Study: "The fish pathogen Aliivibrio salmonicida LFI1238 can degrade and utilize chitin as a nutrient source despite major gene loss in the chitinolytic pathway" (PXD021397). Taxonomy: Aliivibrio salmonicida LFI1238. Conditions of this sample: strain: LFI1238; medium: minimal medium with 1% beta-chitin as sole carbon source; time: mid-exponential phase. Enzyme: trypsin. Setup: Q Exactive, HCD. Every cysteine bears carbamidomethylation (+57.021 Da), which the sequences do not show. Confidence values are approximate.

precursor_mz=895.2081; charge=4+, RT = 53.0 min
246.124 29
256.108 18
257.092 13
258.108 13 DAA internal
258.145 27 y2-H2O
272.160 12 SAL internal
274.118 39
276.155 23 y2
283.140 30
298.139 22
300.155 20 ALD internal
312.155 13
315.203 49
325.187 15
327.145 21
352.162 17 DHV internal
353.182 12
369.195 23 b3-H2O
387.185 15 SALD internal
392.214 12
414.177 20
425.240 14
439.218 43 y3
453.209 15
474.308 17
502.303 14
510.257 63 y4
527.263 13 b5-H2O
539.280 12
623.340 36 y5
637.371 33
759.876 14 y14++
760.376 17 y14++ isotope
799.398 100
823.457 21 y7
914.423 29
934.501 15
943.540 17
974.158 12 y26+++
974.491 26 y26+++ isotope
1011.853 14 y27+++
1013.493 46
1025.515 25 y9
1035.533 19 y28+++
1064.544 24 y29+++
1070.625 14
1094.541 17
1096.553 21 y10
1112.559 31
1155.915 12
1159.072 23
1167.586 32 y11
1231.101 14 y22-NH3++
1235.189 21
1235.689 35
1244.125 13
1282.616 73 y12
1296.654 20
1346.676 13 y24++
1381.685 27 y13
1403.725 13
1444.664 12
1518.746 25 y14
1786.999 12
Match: LSWSALDLTLQQKEFLADHVDAASDTVIAYEK, probability 0.99
Calculated monoisotopic mass: 3576.7988 Da
Error: +1.3 ppm
Bond coverage: 16 of 31
From protein: Outer membrane efflux protein (VSAL_II0019, B6EQ11)
Precursor neutral mass: 3576.803 Da